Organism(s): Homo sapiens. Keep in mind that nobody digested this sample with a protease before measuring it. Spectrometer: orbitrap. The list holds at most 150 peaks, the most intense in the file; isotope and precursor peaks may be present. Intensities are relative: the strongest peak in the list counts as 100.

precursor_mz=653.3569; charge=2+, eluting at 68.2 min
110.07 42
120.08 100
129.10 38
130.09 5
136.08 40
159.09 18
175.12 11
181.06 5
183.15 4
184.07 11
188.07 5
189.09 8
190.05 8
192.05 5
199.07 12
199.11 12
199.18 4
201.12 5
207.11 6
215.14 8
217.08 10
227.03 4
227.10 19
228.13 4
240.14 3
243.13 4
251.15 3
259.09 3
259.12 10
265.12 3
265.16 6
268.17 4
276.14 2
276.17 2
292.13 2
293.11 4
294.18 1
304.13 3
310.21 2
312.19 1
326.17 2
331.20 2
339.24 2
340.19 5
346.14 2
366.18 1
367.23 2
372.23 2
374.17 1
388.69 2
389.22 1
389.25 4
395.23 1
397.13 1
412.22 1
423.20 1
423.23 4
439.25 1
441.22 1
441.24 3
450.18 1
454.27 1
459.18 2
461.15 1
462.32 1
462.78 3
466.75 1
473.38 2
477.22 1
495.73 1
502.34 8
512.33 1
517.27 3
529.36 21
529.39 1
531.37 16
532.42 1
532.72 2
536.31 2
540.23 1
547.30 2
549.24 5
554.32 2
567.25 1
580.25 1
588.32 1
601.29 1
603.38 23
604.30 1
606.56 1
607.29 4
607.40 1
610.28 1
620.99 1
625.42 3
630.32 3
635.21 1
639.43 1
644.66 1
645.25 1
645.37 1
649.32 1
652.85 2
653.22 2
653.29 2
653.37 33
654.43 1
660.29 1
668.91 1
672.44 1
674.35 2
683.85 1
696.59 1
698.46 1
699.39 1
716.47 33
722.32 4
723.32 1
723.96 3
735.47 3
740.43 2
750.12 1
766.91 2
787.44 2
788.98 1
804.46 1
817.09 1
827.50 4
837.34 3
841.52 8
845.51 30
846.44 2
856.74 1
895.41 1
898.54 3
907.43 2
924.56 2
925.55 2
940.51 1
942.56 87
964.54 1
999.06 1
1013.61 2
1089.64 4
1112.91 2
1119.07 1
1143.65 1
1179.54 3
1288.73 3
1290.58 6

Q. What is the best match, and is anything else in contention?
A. ESFPELTIITR
ID confidence: near certain

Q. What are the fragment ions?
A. y1 175.12; y2 276.17; y3 389.25; y4 502.34; y5 603.38; y6 716.47; y7 845.51; y8 942.56; b2 217.08; y3-17 372.23; y6-18 698.46; y7-18 827.50; y8-18 924.56; y8-18^2+ 462.78; y9-18^2+ 536.31; b2-18 199.07; b3-18 346.14; a2 189.09; int. PE-28 199.11; int. LT 215.14; int. PE 227.10; int. EL 243.13; int. PEL 340.19; int. FPE 374.17; int. PELT 441.24; imm. F 120.08

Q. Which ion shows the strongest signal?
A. m/z 120.08 corresponds to imm. F, i.e. the immonium ion of phenylalanine.